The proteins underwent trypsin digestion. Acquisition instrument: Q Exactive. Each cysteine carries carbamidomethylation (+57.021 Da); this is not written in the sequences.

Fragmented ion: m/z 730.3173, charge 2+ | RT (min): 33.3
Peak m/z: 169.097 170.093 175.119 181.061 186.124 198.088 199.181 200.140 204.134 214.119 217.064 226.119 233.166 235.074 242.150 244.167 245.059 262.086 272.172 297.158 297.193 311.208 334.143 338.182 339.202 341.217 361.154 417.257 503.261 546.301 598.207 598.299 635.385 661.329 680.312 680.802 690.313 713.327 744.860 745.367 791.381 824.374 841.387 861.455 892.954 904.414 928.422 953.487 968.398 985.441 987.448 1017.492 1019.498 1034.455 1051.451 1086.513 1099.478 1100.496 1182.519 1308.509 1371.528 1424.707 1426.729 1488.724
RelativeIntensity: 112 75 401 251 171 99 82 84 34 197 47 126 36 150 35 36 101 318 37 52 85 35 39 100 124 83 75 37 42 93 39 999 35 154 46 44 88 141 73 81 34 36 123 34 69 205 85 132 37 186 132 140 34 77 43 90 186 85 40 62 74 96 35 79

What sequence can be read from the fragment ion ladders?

From precursor m/z 730.3173 and charge 2+, the neutral mass comes to 1458.620 Da.

With water plus a proton (19.018) as the starting point, the y ladder from the C-terminus reads:
y1 175.119: +156.101 = R
y2 338.182: +163.063 = Y
y4 598.299: +260.117 = possibly L/I + M(+15.99), or P + Y (order not shown)
y5 713.327: +115.028 = D
y6 841.387: +128.060 = Q
y7 928.422: +87.035 = S
y8 985.441: +57.019 = G
y9 1099.478: +114.037 = N
MH+ - last y ion: 360.15 = an unread stretch

b series, reading in from the N-terminus, initial value a proton (1.007):
b2 214.119: +213.112 = possibly G + R, or N + V (order not shown)
b3 361.154: +147.035 = M(+15.99)

That gives <213.112>M(ox)NGSQD<260.117>YR; these steps do not settle the rest.

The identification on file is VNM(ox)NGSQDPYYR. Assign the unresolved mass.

213.112: VN, 213.111 by calculation
260.117: PY, 260.116 by calculation
Peptide mass: 1458.620 Da (calculated).

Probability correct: 99%
Fragment assignments:
y1	175.12
y2	338.18
y4	598.30
y5	713.33
y6	841.39
y7	928.42
y8	985.44
y9	1099.48
b2	214.12
b3	361.15
y10-CH4SO	1182.52
b3-CH4SO	297.16
a2	186.12